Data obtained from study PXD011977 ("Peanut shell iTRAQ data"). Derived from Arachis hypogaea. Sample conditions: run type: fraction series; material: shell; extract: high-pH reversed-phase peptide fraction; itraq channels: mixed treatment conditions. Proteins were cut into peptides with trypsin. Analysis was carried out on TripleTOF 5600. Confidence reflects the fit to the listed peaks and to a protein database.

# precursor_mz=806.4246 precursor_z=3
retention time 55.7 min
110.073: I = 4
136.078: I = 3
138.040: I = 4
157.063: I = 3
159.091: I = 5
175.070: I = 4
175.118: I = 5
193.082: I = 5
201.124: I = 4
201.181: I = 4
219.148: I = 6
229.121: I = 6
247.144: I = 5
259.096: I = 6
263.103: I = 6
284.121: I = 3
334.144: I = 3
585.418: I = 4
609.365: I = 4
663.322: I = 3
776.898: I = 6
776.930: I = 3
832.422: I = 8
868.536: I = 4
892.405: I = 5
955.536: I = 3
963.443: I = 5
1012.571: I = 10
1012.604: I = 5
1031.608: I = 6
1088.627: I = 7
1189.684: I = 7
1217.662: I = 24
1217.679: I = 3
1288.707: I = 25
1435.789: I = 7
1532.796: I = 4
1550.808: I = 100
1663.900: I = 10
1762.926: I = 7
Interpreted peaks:
  193.082 y_2
  1031.608 b_6
  1088.627 b_7
  1217.679 b_8
  1288.707 b_9
  1435.789 b_10
  1550.808 b_11
  1663.900 b_12
  955.536 b_14++
  175.070 y_2-H2O
  1532.796 b_11-H2O
  1189.684 a_8
  219.148 internal VF-CO
  247.144 internal VF
  263.103 internal FD
Candidate peptides: {"[+304.2054]-RLNLTEGEAFDIVFVESSS": "99%"}
Modifications: an iTRAQ 8-plex tag on the N-terminus
Molecular formula: C100[13C]7H169N26[15N]O36
Theoretical neutral mass: 2416.2429 Da
Precursor mass error: +3.8 ppm
Matched intensity: 60%
Bonds covered: 9 of 18
Protein match: Uncharacterized protein (Ahy_B05g074262, A0A444YYD4)
Residues: 177-195
Species: Arachis hypogaea
Observed mass: 2416.252 Da
Specificity: one end was not made by the enzyme
Stretches of unproven order: R1-E6, V13-F14, V15-S17